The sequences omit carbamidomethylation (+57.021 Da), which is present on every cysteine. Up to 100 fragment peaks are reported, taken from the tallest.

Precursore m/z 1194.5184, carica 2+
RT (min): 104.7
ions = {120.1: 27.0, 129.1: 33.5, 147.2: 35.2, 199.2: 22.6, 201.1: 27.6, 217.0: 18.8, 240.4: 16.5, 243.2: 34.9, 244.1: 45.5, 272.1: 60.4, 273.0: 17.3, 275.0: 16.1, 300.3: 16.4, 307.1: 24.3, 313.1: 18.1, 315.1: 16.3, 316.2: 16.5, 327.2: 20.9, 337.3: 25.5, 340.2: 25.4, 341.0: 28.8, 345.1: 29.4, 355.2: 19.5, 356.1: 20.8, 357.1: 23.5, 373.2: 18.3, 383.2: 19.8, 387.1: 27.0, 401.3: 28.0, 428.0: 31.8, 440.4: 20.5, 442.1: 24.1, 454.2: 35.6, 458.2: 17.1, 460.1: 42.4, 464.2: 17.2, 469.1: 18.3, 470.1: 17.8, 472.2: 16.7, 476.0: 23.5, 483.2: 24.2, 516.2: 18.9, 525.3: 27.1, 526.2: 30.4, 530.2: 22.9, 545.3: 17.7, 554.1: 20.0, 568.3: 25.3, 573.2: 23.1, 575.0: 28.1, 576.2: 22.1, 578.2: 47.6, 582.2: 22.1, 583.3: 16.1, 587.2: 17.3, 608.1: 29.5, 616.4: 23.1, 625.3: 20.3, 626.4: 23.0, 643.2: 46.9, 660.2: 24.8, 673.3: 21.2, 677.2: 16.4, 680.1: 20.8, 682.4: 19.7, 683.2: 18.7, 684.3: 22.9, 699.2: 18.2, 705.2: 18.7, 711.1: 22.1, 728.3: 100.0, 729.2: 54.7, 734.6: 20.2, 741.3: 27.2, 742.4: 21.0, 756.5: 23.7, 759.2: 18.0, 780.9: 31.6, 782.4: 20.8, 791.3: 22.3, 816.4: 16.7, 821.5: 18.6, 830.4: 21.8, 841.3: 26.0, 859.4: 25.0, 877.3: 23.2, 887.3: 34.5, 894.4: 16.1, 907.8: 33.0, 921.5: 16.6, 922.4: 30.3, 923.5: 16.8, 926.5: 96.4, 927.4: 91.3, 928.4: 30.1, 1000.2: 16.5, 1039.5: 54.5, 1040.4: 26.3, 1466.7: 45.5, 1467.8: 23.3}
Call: SEQDLEGYPGCLPTICNFCK
Probability: 99%
Calculated monoisotopic mass: 2387.0232 Da | Share of listed intensity explained: 30% | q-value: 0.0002 | Source protein: Nanos homolog 2 (Nanos2, P60322) | Observed mass: 2387.022 Da | Residues the ladder does not order: S1-E2, E6-G7, P9-L12, P13-T14
What each peak is: 147.2 (y1); 307.1 (y2); 454.2 (y3); 568.3 (y4); 728.3 (y5); 841.3 (y6); 1039.5 (y8); 1466.7 (y12); 217.0 (b2); 345.1 (b3); 460.1 (b4); 573.2 (b5); 759.2 (b7); 922.4 (b8); 129.1 (y1-H2O); 327.2 (b3-H2O); 442.1 (b4-H2O); 684.3 (b6-H2O); 741.3 (b7-H2O); 545.3 (a5); 894.4 (a8); 120.1 (immonium F); 729.2 (y5 M+1); 923.5 (b8 M+1); 1040.4 (y8 M+1); 1467.8 (y12 M+1)

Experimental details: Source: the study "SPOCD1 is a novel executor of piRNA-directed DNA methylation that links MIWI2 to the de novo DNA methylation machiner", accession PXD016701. Derived from Mus musculus. Digestion protease: trypsin. The instrument in this experiment was Orbitrap Fusion Lumos; ions were fragmented by HCD. The fragment scans are low resolution (about ±0.5 m/z).